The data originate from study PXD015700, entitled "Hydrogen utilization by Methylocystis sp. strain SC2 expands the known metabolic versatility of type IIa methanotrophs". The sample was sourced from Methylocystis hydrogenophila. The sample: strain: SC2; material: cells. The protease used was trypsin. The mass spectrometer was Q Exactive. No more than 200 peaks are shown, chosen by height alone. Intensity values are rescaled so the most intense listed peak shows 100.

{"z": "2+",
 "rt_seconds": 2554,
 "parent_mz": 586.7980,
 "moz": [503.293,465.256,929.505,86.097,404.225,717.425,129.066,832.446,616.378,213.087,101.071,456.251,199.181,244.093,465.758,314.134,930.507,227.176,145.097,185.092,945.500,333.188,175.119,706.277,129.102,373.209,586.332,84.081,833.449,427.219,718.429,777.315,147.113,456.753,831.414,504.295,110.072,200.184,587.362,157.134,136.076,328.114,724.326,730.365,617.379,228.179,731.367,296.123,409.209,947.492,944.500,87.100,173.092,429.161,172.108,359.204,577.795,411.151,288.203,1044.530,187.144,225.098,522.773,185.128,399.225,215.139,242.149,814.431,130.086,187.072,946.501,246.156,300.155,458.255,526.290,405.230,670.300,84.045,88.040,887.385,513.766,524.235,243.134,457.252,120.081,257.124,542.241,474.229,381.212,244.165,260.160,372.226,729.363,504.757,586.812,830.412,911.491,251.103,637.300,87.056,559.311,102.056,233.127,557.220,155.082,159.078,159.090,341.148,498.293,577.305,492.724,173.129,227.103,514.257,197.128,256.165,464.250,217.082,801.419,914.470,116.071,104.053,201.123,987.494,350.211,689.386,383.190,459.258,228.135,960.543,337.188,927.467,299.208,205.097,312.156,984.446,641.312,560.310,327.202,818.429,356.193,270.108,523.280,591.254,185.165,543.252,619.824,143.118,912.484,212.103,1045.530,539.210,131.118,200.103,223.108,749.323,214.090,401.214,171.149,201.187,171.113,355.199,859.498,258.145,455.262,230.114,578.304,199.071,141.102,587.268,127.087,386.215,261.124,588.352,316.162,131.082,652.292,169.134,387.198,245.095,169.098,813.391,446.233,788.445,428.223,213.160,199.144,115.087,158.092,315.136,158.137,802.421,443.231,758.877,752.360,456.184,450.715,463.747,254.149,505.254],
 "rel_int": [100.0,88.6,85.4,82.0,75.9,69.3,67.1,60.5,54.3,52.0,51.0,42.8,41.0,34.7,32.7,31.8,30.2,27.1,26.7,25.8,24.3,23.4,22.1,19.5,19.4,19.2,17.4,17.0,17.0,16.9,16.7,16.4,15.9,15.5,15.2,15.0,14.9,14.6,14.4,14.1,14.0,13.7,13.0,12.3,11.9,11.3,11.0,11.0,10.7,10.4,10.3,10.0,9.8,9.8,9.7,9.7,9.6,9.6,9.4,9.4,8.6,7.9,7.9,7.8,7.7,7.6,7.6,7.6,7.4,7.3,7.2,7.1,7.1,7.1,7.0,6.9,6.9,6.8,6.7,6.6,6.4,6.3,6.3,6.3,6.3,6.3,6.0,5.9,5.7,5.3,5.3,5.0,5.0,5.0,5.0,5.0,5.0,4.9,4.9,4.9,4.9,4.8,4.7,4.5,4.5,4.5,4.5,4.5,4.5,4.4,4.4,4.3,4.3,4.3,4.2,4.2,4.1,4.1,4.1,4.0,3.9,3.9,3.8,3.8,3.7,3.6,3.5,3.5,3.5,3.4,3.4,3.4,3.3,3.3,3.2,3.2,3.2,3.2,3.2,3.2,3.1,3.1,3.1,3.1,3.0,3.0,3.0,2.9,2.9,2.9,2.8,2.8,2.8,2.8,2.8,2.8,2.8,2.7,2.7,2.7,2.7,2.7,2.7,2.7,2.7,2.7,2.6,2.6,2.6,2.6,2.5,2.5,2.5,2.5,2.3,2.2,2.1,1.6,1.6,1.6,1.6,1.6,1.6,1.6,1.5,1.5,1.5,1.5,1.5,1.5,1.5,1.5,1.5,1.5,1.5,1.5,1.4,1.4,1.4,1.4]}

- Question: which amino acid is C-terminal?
  R, arginine.

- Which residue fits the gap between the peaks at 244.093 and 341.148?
  Taking the difference yields 97.055, in agreement with proline (P), residue mass 97.053.

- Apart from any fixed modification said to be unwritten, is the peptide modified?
  No, none.

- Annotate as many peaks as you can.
  86.097 = immonium L/I | 87.100 = immonium L/I iso1 | 88.040 = immonium D | 101.071 = a2 | 129.066 = b2 | 131.082 = int(AS-CO) | 143.118 = int(VA-CO) | 158.092 = y1-NH3 | 159.078 = int(AS) | 171.113 = int(VA) | 175.119 = y1 | 185.092 = int(DP-CO) | 185.165 = int(LV-CO) | 187.072 = int(AD) | 187.144 = int(TL-CO) | 197.128 = int(TL-H2O) | 199.071 = int(DT-H2O) | 212.103 = int(ASA-H2O) | 213.087 = int(DP) | 213.160 = int(LV) | 214.090 = int(DP) iso1 | 215.139 = int(TL) | 217.082 = int(DT) | 230.114 = int(ASA) | 244.093 = b3 | 245.095 = b3 iso1 | 246.156 = y2 | 258.145 = int(VAS) | 296.123 = int(PDT-H2O) | 314.134 = int(PDT) | 315.136 = int(PDT) iso1 | 316.162 = y3-NH3 | 328.114 = int(DPD) | 333.188 = y3 | 341.148 = b4 | 350.211 = y7-H2O++ | 386.215 = y4-H2O | 387.198 = y4-NH3 | 404.225 = y4 | 405.230 = y4 iso1 | 427.219 = int(PDTL) | 428.223 = int(PDTL) iso1 | 429.161 = int(DPDT) | 456.251 = y9-H2O++ | 456.753 = y9-H2O++ iso1 | 457.252 = y9-H2O++ iso2 | 465.256 = y9++ | 465.758 = y9++ iso1 | 503.293 = y5 | 504.295 = y5 iso1 | 513.766 = y10-H2O++ | 514.257 = y10-NH3++ | 522.773 = y10++ | 526.290 = int(PDTLV) | 539.210 = b6-H2O | 557.220 = b6 | 577.795 = parent-H2O++ | 616.378 = y6 | 617.379 = y6 iso1 | 652.292 = b7-H2O | 670.300 = b7 | 717.425 = y7 | 718.429 = y7 iso1 | 832.446 = y8 | 833.449 = y8 iso1 | 911.491 = y9-H2O | 929.505 = y9 | 930.507 = y9 iso1 | 1044.530 = y10 | 1045.530 = y10 iso1

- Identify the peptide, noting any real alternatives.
  GADPDTLVASAR [0.99]